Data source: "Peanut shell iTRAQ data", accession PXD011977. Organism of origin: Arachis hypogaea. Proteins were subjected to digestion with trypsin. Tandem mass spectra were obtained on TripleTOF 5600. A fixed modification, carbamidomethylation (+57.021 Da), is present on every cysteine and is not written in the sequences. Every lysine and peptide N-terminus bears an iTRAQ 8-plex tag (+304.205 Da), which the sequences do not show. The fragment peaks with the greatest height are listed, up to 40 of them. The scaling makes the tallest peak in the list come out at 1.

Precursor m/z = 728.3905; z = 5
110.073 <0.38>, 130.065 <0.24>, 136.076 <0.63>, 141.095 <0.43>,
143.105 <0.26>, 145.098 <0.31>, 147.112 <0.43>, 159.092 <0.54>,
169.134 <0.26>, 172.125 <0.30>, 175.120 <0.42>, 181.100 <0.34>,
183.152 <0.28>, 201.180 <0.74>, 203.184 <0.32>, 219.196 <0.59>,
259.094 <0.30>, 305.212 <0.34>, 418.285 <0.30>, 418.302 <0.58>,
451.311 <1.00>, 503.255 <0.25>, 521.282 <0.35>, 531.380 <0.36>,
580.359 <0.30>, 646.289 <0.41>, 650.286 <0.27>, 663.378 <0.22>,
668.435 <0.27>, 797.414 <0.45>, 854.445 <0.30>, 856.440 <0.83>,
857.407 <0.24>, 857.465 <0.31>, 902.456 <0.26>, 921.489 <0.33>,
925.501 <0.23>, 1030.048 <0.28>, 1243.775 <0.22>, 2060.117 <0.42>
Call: ILHSGKPDNLMDEIPTVVVDPLPAGMDR
How sure: probable
Elemental formula: C146[13C]14H265N41[15N]2O48S2
Precursor error: -8.5 ppm
Bonds covered: 7 of 27
Neutral mass: 3636.916 Da
Peak annotations: 110.073 = Imm-H | 175.120 = y1+ | 305.212 = cleaved tag | 418.302 = b1+ | 531.380 = b2+ | 646.289 = y6+ | 668.435 = b3+ | 856.440 = y8+ | 1030.048 = b13++